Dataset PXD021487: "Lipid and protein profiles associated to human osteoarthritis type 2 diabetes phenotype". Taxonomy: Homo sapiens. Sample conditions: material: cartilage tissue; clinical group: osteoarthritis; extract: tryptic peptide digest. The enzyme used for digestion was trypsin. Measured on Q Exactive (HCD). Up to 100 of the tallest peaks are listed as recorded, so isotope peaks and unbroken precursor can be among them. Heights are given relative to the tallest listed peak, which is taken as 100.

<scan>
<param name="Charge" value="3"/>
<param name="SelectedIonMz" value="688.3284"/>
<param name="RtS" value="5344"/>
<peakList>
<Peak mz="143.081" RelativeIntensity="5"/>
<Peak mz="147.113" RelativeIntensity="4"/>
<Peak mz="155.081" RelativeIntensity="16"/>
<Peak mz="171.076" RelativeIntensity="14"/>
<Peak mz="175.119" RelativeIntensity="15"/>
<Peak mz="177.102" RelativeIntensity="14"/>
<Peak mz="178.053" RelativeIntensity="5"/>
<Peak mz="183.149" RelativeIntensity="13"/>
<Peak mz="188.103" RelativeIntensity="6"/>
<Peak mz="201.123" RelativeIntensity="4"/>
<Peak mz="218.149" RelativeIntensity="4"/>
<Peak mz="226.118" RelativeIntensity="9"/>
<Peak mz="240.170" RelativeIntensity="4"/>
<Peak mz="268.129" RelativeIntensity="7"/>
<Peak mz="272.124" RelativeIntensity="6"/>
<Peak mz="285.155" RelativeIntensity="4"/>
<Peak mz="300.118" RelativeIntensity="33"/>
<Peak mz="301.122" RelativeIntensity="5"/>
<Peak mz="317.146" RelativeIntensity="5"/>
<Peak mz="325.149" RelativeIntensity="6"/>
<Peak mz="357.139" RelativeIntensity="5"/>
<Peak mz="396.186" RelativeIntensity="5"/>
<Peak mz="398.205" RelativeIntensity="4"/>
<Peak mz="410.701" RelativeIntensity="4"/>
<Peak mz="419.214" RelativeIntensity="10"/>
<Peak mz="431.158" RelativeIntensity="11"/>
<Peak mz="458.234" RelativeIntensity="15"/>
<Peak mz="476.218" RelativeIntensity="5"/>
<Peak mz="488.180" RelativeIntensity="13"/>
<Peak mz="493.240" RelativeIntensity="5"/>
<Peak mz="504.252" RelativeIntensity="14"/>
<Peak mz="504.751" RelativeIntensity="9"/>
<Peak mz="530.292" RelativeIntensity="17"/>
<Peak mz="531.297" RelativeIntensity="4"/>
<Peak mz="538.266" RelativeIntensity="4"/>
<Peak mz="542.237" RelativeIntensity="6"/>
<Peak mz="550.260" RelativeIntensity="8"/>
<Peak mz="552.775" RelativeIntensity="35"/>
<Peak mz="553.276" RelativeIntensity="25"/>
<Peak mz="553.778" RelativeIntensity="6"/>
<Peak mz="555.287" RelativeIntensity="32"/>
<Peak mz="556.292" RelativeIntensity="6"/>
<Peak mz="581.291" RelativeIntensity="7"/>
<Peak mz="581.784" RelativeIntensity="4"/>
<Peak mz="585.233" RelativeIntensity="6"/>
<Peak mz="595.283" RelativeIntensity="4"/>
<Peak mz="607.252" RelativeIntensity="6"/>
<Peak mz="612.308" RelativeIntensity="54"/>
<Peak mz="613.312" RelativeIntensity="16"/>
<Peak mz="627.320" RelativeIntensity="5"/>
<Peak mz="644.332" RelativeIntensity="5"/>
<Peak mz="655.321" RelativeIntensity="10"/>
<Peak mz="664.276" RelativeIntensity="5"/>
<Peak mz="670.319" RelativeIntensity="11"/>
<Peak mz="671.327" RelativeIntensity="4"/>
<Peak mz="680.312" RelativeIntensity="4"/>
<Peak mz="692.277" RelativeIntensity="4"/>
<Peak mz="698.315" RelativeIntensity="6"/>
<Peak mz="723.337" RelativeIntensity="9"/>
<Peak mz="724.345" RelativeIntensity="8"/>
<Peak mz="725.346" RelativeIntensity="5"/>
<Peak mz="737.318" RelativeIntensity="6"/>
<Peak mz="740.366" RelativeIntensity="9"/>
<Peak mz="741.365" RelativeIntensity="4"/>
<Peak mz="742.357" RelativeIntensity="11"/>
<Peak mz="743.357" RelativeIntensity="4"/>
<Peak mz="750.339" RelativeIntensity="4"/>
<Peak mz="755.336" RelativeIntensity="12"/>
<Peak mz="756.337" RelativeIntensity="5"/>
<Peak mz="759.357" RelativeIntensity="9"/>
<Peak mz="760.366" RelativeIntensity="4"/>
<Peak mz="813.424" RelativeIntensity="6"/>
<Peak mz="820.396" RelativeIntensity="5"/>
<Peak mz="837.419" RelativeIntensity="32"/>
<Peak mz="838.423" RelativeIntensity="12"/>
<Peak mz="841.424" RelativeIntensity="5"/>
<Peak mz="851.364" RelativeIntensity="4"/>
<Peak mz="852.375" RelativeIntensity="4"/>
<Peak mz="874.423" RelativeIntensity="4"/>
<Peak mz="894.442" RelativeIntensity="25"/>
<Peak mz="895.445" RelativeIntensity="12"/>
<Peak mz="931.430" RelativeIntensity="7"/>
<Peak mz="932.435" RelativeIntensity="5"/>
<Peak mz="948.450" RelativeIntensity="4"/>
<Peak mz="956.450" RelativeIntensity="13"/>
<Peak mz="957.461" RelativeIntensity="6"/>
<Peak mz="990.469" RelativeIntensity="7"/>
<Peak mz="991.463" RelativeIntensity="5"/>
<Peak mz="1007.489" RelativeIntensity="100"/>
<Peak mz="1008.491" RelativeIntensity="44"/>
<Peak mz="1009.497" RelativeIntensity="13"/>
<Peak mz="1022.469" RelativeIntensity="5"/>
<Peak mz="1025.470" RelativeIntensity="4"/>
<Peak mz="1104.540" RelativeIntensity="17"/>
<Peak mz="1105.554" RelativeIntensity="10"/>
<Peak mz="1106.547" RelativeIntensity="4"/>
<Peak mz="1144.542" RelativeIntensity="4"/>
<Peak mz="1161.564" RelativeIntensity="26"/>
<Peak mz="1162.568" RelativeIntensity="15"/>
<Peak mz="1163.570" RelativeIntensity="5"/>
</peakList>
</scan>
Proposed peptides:
* GFP[Oxidation]GEMGPIGPP[Oxidation]GPQGPPGER	about even, 60%
* GFPGEM[Oxidation]GPIGPP[Oxidation]GPQGPPGER	less likely, 10%
Measured neutral mass: 2061.963 Da
Interpreted peaks (top candidate): P[Oxidation]G-CO internal 143.081 | GP internal 155.081 | P[Oxidation]G internal 171.076 | y1 175.119 | a2 177.102 | PQ internal 226.118 | GPP[Oxidation] internal 268.129 | P[Oxidation]GE internal 300.118 | P[Oxidation]GE internal isotope 301.122 | GPP[Oxidation]G internal 325.149 | P[Oxidation]GPQ internal 396.186 | y8-NH3^2+ 410.701 | y8^2+ 419.214 | P[Oxidation]GEM internal 431.158 | y4 458.234 | P[Oxidation]GEMG internal 488.180 | PP[Oxidation]GPQ internal 493.240 | y10^2+ 504.252 | y10^2+ isotope 504.751 | y5-NH3 538.266 | PP[Oxidation]GPQG internal 550.260 | y11^2+ 552.775 | y11^2+ isotope 553.276 | y11^2+ 2nd isotope 553.778 | y5 555.287 | y5 isotope 556.292 | y12^2+ 581.291 | P[Oxidation]GEMGP internal 585.233 | y6-NH3 595.283 | y6 612.308 | y6 isotope 613.312 | y7-NH3 723.337 | y7-NH3 isotope 724.345 | y7-NH3 2nd isotope 725.346 | y7 740.366 | y7 isotope 741.365 | y8-NH3 820.396 | y8 837.419 | y8 isotope 838.423 | y9 894.442 | y9 isotope 895.445 | y10-NH3 990.469 | y10 1007.489 | y10 isotope 1008.491 | y10 2nd isotope 1009.497 | y11 1104.540 | y12-NH3 1144.542 | y12 1161.564 | y12 isotope 1162.568 | y12 2nd isotope 1163.570